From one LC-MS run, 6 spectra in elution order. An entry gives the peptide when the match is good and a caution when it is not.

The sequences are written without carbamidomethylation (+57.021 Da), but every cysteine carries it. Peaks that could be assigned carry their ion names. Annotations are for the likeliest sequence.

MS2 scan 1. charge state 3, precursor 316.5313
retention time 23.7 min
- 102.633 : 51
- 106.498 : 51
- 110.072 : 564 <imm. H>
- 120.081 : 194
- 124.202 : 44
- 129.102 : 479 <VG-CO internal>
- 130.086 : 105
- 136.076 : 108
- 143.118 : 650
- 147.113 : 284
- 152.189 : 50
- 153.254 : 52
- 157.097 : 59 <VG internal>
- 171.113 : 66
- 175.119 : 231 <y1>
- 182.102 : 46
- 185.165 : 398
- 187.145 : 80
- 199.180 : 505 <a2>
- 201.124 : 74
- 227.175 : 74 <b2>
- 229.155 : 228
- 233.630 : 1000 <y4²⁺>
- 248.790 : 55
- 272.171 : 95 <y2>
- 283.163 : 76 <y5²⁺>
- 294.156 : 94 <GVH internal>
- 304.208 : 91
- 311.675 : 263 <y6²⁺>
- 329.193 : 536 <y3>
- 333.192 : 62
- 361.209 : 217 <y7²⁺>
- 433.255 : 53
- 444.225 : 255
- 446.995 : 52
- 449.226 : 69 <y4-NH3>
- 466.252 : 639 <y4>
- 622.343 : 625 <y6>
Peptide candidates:
1. LLVGVHGPR	confident

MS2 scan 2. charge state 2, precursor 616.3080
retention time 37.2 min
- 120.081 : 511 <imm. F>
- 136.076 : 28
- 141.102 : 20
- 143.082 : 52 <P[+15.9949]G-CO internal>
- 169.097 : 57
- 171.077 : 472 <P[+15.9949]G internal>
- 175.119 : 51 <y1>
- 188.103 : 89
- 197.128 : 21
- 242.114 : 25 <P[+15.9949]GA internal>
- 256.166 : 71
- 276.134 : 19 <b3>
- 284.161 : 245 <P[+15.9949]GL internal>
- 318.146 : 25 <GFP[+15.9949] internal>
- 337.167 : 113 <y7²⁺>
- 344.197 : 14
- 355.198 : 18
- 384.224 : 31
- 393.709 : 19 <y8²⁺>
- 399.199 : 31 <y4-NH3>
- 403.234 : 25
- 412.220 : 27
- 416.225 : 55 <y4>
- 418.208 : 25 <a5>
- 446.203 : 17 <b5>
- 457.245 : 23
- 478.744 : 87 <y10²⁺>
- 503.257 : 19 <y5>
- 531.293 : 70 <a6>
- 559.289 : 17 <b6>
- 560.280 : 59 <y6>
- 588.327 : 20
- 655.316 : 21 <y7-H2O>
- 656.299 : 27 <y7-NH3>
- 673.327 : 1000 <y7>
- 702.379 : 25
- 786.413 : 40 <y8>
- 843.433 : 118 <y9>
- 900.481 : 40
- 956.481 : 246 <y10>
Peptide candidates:
1. AGFP[+15.9949]GLP[+15.9949]GSP[+15.9949]GAR	likely

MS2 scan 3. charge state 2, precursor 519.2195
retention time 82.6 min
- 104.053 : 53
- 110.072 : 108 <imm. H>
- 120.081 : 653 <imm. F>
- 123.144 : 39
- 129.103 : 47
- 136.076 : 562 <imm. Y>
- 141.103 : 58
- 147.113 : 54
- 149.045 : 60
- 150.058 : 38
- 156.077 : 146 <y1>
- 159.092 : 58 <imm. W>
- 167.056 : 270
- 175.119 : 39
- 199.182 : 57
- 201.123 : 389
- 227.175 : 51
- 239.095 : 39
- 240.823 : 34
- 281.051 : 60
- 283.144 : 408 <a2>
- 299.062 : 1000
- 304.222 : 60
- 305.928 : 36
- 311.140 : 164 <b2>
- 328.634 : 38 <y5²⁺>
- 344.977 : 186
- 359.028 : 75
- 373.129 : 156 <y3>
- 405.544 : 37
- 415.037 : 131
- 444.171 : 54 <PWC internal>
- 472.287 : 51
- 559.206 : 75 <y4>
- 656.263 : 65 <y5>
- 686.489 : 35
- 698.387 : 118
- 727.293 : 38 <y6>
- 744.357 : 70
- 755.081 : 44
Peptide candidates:
1. FYAPWCGH	confident

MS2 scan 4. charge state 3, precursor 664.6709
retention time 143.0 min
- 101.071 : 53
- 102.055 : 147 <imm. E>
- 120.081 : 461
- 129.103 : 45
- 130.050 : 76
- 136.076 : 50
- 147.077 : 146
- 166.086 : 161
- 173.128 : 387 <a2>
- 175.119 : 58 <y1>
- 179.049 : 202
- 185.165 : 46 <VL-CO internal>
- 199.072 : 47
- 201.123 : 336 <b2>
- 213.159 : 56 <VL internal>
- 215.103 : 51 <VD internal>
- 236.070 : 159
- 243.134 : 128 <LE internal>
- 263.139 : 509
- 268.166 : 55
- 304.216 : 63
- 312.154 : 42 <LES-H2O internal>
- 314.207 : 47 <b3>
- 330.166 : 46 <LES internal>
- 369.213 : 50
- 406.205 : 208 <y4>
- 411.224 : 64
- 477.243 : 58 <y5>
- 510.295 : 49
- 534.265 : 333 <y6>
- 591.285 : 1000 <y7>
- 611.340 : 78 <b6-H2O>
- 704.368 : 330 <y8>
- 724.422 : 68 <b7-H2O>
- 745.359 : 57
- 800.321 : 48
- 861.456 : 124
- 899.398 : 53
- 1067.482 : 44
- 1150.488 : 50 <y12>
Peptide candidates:
1. TVLESVLVDDSELGGAGSSR at M+1	probable

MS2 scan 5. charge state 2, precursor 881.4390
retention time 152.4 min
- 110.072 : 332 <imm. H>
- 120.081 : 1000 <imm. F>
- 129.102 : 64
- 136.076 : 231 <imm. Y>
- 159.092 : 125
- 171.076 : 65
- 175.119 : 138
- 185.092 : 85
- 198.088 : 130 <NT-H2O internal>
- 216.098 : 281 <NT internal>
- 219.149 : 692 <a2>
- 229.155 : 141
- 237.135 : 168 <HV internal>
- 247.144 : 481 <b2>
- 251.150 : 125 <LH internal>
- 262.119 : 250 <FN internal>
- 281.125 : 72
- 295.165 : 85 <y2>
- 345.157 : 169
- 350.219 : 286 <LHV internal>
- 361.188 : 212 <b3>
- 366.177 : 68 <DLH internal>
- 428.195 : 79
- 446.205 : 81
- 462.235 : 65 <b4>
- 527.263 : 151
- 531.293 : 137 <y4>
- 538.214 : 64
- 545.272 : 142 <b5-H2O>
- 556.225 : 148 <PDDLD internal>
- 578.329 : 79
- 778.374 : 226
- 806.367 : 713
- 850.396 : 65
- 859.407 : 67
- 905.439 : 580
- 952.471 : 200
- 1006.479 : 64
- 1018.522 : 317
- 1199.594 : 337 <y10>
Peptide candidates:
1. VFNTTPDDLDLHVIY	probable

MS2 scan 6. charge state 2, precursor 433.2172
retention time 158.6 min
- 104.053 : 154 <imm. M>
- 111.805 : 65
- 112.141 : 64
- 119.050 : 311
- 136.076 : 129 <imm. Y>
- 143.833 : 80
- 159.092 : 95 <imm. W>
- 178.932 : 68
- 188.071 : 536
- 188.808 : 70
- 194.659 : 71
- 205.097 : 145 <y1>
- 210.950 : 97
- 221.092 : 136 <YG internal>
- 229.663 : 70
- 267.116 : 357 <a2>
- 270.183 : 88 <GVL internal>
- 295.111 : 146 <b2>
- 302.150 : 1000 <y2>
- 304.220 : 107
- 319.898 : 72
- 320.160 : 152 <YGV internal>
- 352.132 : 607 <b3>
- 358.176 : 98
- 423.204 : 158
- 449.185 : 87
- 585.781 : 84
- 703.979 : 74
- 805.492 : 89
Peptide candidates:
1. MYGVLPW	probable

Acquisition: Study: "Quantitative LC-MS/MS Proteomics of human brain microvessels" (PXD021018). In terms of species, the sample is from Homo sapiens. Label-free quantitative proteomics of microvessels isolated from human brain samples to measure drug-metabolizing enzymes, transporters and other proteins for use in physiologically based pharmacokinetic models. The samples are individual donor brains. Recorded for this sample: material: brain microvessels; extract: tryptic peptides (FASP). Cleaved with trypsin. MS2 spectra: HCD, acquired on Q Exactive HF.